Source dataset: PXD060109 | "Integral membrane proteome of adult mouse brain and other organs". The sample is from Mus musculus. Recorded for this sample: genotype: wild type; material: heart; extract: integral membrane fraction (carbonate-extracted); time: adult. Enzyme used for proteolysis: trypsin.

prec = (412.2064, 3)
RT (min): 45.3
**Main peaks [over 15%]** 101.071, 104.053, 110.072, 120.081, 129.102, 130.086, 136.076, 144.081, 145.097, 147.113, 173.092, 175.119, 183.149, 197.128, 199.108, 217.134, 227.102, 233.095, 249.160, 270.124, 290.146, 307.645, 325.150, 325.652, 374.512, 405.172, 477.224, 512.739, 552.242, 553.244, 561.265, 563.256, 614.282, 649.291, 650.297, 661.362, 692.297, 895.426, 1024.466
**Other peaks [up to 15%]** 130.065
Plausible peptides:
* IPES(fo)FRENSK	0.50
* IPESFRENS(fo)K	0.35
Organism: Mus musculus
Fragment assignments, assuming the first: 147.113 is y1, 895.426 is y7, 1024.466 is y8, 512.739 is y8^2, 561.265 is y9^2, 374.512 is y9^3, 129.102 is y1-H2O, 130.086 is y1-NH3, 183.149 is a2, 120.081 is imm(F)